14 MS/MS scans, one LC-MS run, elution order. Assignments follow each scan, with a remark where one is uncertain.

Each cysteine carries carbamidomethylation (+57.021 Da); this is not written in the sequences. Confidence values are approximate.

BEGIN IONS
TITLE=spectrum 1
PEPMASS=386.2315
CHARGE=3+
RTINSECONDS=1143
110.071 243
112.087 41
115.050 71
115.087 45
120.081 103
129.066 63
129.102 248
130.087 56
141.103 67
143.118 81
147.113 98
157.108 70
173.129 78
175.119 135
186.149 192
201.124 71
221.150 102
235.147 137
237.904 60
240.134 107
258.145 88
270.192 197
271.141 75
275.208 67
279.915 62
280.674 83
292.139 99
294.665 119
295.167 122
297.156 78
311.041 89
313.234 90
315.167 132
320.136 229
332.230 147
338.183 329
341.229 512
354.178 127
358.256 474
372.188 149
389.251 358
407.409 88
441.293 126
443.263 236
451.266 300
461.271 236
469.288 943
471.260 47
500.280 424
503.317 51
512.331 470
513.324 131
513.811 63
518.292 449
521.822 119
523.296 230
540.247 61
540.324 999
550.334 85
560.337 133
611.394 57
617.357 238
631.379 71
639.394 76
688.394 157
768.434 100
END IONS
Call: RIAQAVEK(gg)K
Chance of being right: 0.99
Also possible: none
Matched peaks: 112.09: imm R-NH3, 129.10: y1-H2O+, 130.09: y1-NH3+, 147.11: y1+, 235.15: b4++, 270.19: b2+, 271.14: int(AQA), 313.23: a3+, 341.23: b3+, 354.18: int(EK(gg)-H2O), 372.19: int(EK(gg)), 389.25: y2+, 441.29: a4+, 469.29: b4+, 500.28: y3-H2O+, 512.33: a5+, 518.29: y3+, 523.30: b5-NH3+, 540.32: b5+, 611.39: a6+, 617.36: y4+, 639.39: b6+, 688.39: y5+, 768.43: b7+

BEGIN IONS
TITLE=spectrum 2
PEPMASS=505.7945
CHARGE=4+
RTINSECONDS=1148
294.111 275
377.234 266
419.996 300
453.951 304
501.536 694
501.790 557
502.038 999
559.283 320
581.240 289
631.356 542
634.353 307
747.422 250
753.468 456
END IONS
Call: KAEAKPKDEAAKPK(gg)GPIK
Chance of being right: 0.55
Also possible: none
Matched peaks: 377.23: b7++, 501.54: parent-NH3++++, 501.79: parent-NH3++++ iso1, 502.04: parent-NH3++++ iso2, 631.36: y17+++, 634.35: b12++, 753.47: b7+

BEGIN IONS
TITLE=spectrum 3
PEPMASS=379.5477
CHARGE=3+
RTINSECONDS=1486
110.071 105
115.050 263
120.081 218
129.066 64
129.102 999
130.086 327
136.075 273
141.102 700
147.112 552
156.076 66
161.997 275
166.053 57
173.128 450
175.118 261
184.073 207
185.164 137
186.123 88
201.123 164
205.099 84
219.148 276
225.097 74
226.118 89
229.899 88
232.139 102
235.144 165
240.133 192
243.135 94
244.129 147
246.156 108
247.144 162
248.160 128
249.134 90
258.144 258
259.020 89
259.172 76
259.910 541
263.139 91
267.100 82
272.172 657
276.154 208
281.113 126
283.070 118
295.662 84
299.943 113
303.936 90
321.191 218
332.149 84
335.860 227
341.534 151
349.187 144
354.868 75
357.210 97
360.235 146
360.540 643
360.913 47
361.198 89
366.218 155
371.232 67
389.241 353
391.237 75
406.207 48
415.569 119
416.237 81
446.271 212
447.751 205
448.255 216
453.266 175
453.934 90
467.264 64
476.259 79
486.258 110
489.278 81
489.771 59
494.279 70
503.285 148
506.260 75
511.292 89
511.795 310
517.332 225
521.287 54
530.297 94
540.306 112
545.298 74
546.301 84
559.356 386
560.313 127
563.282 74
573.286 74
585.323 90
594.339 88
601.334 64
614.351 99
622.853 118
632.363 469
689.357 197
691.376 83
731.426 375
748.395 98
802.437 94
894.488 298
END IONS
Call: K(gg)YVDKLEK
Chance of being right: 0.99
Also possible: none
Matched peaks: 129.10: y1-H2O+, 130.09: y1-NH3+, 136.08: imm Y, 147.11: y1+, 258.14: y2-H2O+, 259.17: y4++, 276.15: y2+, 357.21: y6-H2O++, 366.22: y6++, 371.23: y3-H2O+, 389.24: y3+, 406.21: b2+, 447.75: y7++, 448.26: y7++ iso1, 486.26: int(DKLE), 506.26: int(YVDK), 517.33: y4+, 614.35: y5-H2O+, 632.36: y5+, 731.43: y6+, 748.40: b5+, 894.49: y7+

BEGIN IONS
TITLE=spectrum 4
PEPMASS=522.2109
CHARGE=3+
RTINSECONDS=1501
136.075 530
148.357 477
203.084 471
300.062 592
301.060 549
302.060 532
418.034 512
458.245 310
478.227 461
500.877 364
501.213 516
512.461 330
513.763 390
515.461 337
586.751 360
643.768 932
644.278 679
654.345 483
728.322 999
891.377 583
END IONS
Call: M(ox)MNGSHYSYSESR
Chance of being right: 0.50
Also possible: MM(ox)NGSHYSYSESR, 0.40
Positional isomers that this scan does not fully resolve.
Matched peaks for the first candidate: 136.08: imm Y, 478.23: y4+, 500.88: parent-CH4SO+++, 501.21: parent-CH4SO+++ iso1, 586.75: y10++, 643.77: y11++, 728.32: y6+, 891.38: y7+

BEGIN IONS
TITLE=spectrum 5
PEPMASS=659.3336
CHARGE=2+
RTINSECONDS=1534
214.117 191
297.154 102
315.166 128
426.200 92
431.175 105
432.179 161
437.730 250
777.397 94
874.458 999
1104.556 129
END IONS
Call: VNTEPCVK(gg)TR
Chance of being right: 0.90
Also possible: none
Matched peaks: 214.12: b2+, 297.15: b3-H2O+, 315.17: b3+, 426.20: b4-H2O+, 437.73: y6++, 777.40: y5+, 874.46: y6+, 1104.56: y8+

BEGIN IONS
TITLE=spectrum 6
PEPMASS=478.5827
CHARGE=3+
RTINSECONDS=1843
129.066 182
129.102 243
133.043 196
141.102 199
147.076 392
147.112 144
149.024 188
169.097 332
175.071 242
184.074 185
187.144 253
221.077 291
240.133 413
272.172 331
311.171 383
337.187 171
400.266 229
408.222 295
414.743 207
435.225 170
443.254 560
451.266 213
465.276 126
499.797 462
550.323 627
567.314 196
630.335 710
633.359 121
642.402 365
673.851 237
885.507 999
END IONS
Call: SSCTIGWK(gg)KPR
Chance of being right: 0.98
Also possible: none
Matched peaks: 133.04: imm C(cam), 147.08: a2+, 175.07: b2+, 272.17: y2+, 400.27: y3+, 414.74: y5++, 443.25: y6++, 499.80: y7++, 550.32: y8++, 630.34: y9++, 642.40: y4+, 673.85: y10++, 885.51: y6+

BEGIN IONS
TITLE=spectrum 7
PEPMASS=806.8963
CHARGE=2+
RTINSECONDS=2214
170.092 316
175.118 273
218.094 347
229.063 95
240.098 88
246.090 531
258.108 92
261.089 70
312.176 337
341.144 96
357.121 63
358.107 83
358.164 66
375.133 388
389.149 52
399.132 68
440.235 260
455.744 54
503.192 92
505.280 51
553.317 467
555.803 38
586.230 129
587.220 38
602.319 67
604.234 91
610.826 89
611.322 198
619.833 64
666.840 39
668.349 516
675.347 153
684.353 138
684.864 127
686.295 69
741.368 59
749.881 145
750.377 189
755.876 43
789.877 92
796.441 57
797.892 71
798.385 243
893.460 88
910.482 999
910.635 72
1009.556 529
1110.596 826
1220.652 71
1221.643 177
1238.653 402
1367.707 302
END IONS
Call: NMEQTVK(gg)DLQHR
Chance of being right: 0.99
Also possible: none
Matched peaks: 175.12: y1+, 218.09: a2+, 229.06: b2-NH3+, 240.10: int(EQ-H2O), 246.09: b2+, 258.11: int(EQ), 261.09: int(ME), 312.18: y2+, 357.12: b3-H2O+, 358.11: b3-NH3+, 375.13: b3+, 389.15: int(MEQ), 440.24: y3+, 455.74: y6++, 503.19: b4+, 505.28: y7++, 553.32: y4+, 555.80: y8++, 586.23: b5-H2O+, 587.22: b5-NH3+, 604.23: b5+, 610.83: y9-H2O++, 611.32: y9-NH3++, 619.83: y9++, 668.35: y5+, 675.35: y10-H2O++, 684.35: y10++, 741.37: y11-NH3++, 749.88: y11++, 750.38: y11++ iso1, 797.89: parent-H2O++, 798.39: parent-NH3++, 893.46: y6-NH3+, 910.48: y6+, 1009.56: y7+, 1110.60: y8+, 1220.65: y9-H2O+, 1221.64: y9-NH3+, 1238.65: y9+, 1367.71: y10+

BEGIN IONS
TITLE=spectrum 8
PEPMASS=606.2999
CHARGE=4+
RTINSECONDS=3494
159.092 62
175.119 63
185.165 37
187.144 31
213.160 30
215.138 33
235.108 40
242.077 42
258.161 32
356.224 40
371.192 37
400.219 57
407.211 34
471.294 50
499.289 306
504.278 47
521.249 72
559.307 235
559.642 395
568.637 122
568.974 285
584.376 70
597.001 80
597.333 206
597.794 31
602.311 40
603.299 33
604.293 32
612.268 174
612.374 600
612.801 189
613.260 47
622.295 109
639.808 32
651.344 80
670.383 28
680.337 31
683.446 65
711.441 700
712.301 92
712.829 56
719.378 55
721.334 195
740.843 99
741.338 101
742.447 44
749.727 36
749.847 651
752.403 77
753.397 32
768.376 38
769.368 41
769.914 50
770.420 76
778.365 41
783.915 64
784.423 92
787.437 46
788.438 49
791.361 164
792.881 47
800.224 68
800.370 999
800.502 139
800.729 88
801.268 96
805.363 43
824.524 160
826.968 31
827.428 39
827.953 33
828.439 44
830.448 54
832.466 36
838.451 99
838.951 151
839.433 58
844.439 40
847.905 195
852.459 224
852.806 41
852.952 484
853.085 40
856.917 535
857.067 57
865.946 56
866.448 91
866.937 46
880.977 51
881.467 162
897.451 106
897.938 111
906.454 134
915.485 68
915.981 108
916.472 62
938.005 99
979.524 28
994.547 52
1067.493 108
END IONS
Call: GSDFWVEAGHTK(gg)QLTFTVER
Chance of being right: 0.90
Also possible: none
Matched peaks: 159.09: imm W, 175.12: y1+, 242.08: b3-H2O+, 504.28: y4+, 651.34: y5+, 752.40: y6+, 865.95: y14++, 866.45: y14++ iso1, 915.49: y15++, 915.98: y15++ iso1

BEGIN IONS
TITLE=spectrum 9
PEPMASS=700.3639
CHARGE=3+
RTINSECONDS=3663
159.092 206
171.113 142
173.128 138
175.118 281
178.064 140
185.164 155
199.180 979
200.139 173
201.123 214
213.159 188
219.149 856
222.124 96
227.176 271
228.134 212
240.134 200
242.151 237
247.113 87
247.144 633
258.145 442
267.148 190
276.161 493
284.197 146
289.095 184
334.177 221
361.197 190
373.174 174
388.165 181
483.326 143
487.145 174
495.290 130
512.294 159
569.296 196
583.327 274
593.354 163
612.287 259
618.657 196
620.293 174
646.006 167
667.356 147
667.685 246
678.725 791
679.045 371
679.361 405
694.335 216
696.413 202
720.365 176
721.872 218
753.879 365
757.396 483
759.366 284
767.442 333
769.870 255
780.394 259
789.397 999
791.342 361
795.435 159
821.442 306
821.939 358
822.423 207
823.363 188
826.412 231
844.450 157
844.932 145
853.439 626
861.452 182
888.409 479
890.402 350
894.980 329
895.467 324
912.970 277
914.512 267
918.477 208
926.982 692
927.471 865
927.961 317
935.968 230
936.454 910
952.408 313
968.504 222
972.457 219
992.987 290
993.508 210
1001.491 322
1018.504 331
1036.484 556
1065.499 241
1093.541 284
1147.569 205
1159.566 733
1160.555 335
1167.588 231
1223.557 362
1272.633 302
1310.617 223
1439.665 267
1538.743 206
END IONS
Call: VFFKAGLLGTLEEM(ox)RDEK
Chance of being right: 0.90
Also possible: none
Matched peaks: 219.15: a2+, 242.15: int(AGL), 247.14: b2+, 258.15: y2-H2O+, 284.20: int(GLL), 373.17: y3-H2O+, 569.30: y15+++, 593.35: b5+, 612.29: y10++, 753.88: y13++, 757.40: y14-CH4SO++, 759.37: y6-CH4SO+, 780.39: y14-H2O++, 789.40: y14++, 821.44: y15-CH4SO++, 821.94: y15-CH4SO++ iso1, 823.36: y6+, 844.45: y15-H2O++, 844.93: y15-NH3++, 853.44: y15++, 888.41: y7-CH4SO+, 894.98: y16-CH4SO++, 918.48: y16-NH3++, 926.98: y16++, 952.41: y7+, 1001.49: y8-CH4SO+, 1065.50: y8+, 1159.57: y10-CH4SO+, 1223.56: y10+

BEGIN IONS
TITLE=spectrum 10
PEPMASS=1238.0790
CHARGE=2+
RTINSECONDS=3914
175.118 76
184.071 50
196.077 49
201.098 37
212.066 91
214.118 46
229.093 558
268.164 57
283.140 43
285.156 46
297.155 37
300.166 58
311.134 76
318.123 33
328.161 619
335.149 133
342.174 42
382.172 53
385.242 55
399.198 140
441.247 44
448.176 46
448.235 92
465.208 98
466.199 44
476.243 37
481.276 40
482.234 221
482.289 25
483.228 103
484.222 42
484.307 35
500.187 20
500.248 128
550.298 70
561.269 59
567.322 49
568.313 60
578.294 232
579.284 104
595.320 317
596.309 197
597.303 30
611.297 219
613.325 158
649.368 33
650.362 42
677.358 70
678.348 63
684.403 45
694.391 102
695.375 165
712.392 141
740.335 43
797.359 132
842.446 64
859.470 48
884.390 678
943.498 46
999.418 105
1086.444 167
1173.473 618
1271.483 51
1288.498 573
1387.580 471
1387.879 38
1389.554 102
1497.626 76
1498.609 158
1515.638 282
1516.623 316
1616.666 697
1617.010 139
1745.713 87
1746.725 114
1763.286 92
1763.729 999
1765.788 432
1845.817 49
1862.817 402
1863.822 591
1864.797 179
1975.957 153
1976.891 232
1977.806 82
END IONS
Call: NNVATLVFTQVDSSDSGEYICR
Chance of being right: 0.99
Also possible: none
Matched peaks: 175.12: y1+, 201.10: a2+, 212.07: b2-NH3+, 214.12: int(NV), 229.09: b2+, 285.16: int(NVA), 300.17: a3+, 311.13: b3-NH3+, 318.12: y2-NH3+, 328.16: b3+, 335.15: y2+, 382.17: b4-NH3+, 385.24: int(VATL), 399.20: b4+, 448.24: y3+, 482.23: b5-H2O+, 483.23: b5-NH3+, 500.25: b5+, 595.32: b6-H2O+, 596.31: b6-NH3+, 611.30: y4+, 613.33: b6+, 684.40: a7+, 694.39: b7-H2O+, 695.38: b7-NH3+, 712.39: b7+, 740.34: y5+, 797.36: y6+, 842.45: b8-NH3+, 859.47: b8+, 884.39: y7+, 943.50: b9-NH3+, 999.42: y8+, 1086.44: y9+, 1173.47: y10+, 1271.48: y11-NH3+, 1288.50: y11+, 1387.58: y12+, 1497.63: y13-H2O+, 1498.61: y13-NH3+, 1515.64: y13+, 1616.67: y14+, 1745.71: y15-H2O+, 1746.73: y15-NH3+, 1763.73: y15+, 1845.82: y16-NH3+, 1862.82: y16+, 1863.82: y16+ iso1

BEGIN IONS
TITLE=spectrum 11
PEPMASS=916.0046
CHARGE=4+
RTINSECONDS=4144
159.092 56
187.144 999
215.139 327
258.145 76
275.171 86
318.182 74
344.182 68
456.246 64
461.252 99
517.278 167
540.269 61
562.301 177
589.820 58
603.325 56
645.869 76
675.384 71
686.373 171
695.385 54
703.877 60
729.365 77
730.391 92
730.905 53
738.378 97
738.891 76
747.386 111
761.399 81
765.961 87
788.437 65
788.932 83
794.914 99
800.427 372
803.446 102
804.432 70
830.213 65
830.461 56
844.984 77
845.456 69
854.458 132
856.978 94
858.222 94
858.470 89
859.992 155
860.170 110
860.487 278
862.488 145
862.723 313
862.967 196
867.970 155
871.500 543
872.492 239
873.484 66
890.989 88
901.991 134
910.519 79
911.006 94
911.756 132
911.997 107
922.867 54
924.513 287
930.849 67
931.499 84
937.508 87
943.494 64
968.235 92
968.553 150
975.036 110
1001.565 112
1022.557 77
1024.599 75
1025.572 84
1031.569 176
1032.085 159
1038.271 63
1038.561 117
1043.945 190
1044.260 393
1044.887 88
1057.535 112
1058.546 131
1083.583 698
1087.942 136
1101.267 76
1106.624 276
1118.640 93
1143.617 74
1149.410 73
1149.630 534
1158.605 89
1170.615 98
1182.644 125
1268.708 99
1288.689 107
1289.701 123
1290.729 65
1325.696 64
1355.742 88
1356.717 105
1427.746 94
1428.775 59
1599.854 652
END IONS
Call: TLEGMGAVHALRGEVVSIKIPFSGKPDPVITWQK
Chance of being right: 0.90
Also possible: none
Matched peaks: 159.09: imm W, 187.14: a2+, 215.14: b2+, 258.15: y2-NH3+, 275.17: y2+, 344.18: b3+, 461.25: y3+, 517.28: int(PFSGK), 562.30: y4+, 675.38: y5+, 761.40: b15++, 800.43: y14++, 830.21: y31++++, 830.46: y31++++ iso1, 845.46: b17-H2O++, 854.46: b17++, 856.98: y15++, 871.50: y7+, 901.99: b18-H2O++, 911.01: b18++, 911.76: parent-NH3++++, 912.00: y16-H2O++, 930.85: b27+++, 968.55: y17-H2O++, 975.04: b19++, 1022.56: b20-H2O++, 1031.57: b20++, 1083.58: y9+, 1106.62: y31+++, 1149.63: y32+++, 1268.71: y11+, 1289.70: b25++, 1355.74: y12+, 1599.85: y14+

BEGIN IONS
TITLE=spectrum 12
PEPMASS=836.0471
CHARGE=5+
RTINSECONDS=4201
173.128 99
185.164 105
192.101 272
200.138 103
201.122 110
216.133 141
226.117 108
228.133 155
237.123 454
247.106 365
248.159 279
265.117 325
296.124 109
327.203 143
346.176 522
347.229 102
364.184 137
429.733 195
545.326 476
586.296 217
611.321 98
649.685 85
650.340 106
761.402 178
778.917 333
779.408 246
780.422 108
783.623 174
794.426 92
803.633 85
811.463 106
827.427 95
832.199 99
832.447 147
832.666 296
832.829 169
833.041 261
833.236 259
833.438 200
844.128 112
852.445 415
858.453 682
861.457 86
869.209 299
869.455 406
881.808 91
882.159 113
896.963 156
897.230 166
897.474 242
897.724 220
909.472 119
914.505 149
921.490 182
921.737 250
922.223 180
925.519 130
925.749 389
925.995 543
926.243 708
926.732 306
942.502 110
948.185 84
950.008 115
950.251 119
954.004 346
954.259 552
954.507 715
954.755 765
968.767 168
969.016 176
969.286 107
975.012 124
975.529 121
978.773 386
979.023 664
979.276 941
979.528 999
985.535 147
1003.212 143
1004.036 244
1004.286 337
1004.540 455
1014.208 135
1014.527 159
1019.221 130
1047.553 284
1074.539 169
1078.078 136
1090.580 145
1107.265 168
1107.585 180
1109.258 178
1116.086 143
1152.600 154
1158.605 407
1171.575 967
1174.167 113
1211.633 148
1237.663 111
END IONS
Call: YTVINLFGKTSYQFRVIAENKFGLSKPSEPSEPTVTK
Chance of being right: 0.90
Also possible: none
Matched peaks: 237.12: a2+, 247.11: b2-H2O+, 248.16: y2+, 265.12: b2+, 327.20: int(VIN), 346.18: b3-H2O+, 347.23: y3+, 364.18: b3+, 429.73: y8++, 545.33: y5+, 586.30: y11++, 611.32: y17+++, 650.34: y12++, 761.40: y7+, 778.92: y15++, 832.45: parent-H2O^5, 852.45: y16++, 858.45: y8+, 1047.55: y28+++, 1074.54: y10+, 1107.59: b19-NH3++, 1109.26: y30+++, 1116.09: b19++, 1171.58: y11+

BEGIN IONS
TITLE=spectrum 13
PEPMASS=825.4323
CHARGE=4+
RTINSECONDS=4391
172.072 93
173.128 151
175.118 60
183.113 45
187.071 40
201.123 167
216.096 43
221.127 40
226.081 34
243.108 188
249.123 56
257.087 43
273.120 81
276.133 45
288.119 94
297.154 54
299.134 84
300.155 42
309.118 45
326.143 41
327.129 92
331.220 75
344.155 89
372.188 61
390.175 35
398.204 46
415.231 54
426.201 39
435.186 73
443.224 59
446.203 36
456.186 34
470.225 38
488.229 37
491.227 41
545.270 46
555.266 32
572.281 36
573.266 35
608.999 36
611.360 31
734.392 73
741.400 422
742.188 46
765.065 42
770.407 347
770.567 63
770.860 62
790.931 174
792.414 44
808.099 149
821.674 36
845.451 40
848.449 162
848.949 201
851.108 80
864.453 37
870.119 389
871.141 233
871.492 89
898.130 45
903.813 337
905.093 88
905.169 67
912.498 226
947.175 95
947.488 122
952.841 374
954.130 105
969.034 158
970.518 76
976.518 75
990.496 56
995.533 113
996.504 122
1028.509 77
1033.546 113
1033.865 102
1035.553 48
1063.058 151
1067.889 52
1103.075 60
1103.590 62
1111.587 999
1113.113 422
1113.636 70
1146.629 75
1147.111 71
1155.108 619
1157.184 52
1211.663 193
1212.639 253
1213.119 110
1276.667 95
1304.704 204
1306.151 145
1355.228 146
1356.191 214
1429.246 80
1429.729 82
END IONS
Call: VTNGAFTGEISPGMIKDLGATWVVLGHSERR
Chance of being right: 0.99
Also possible: none
Matched peaks: 172.07: int(NG), 173.13: a2+, 175.12: y1+, 183.11: b2-H2O+, 187.07: int(GE), 201.12: b2+, 216.10: int(TN), 221.13: int(FT-CO), 243.11: int(NGA), 249.12: int(FT), 273.12: int(TNG), 276.13: int(GAF), 288.12: int(TGE), 297.15: b3-H2O+, 300.16: int(GEI), 331.22: y2+, 344.16: int(TNGA), 372.19: b4+, 390.18: int(NGAF), 415.23: a5+, 426.20: b5-NH3+, 435.19: int(FTGE), 443.22: b5+, 572.28: b6-H2O+, 573.27: b6-NH3+, 734.39: y13++, 741.40: y20+++, 770.41: y21+++, 790.93: y14++, 808.10: y22+++, 848.45: y15++, 848.95: y15++ iso1, 851.11: y23+++, 870.12: y24+++, 903.81: y25+++, 912.50: y16++, 952.84: y26+++, 969.03: y17++, 976.52: y27+++, 990.50: b10+, 995.53: y28+++, 1033.55: y29+++, 1035.55: y9-NH3+, 1063.06: y19++, 1103.08: y20-NH3++, 1111.59: y20++, 1155.11: y21++, 1211.66: y22++, 1304.70: y24++, 1355.23: y25++

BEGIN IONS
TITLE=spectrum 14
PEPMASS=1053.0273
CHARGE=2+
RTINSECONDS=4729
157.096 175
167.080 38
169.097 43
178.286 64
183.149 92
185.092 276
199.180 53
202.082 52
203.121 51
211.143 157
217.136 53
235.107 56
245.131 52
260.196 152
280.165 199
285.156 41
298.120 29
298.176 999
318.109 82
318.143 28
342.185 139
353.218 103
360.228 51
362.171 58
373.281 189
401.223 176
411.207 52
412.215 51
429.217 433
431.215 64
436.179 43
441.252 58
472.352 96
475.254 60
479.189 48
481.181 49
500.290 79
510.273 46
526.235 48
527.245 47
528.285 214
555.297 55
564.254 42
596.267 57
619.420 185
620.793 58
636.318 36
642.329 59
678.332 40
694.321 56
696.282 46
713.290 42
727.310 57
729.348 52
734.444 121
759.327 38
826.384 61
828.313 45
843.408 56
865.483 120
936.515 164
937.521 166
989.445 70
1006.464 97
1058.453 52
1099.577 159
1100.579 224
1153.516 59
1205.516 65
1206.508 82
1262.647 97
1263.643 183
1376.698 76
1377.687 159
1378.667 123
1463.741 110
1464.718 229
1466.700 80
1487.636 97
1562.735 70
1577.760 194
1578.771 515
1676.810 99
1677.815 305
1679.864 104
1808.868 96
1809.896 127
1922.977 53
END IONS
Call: SPLMVNSNYYAMDFVLIK
Chance of being right: 0.99
Also possible: none
Matched peaks: 157.10: a2+, 167.08: b2-H2O+, 183.15: int(PL-CO), 185.09: b2+, 202.08: int(NS), 211.14: int(PL), 217.14: int(LM-CO), 235.11: int(YA), 245.13: int(LM), 260.20: y2+, 280.17: b3-H2O+, 298.18: b3+, 318.11: int(AMD), 342.19: int(PLM), 360.23: int(FVL), 362.17: int(DFV), 373.28: y3+, 401.22: a4+, 411.21: b4-H2O+, 429.22: b4+, 441.25: int(PLMV), 472.35: y4+, 475.25: int(DFVL), 479.19: int(NSNY), 500.29: a5+, 510.27: b5-H2O+, 528.29: b5+, 555.30: int(PLMVN), 619.42: y5+, 642.33: b6+, 729.35: b7+, 734.44: y6+, 826.38: b8-NH3+, 843.41: b8+, 865.48: y7+, 936.52: y8+, 937.52: y8+ iso1, 989.45: b9-NH3+, 1006.46: b9+, 1099.58: y9+, 1262.65: y10+, 1376.70: y11+, 1463.74: y12+, 1577.76: y13+, 1676.81: y14+

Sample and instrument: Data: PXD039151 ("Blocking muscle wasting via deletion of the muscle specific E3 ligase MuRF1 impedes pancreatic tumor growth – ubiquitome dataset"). The sample was prepared from Mus musculus. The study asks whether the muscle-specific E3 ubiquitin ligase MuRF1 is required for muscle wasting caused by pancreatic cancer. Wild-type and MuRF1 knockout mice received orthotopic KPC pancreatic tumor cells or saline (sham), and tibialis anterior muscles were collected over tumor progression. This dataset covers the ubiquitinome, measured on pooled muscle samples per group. Recorded for this sample: material: tibialis anterior muscle (pooled); extract: diGly (K-ε-GG) ubiquitin remnant peptide enrichment. Digestion protease: trypsin. Instrument and fragmentation method: Orbitrap Fusion Lumos, HCD.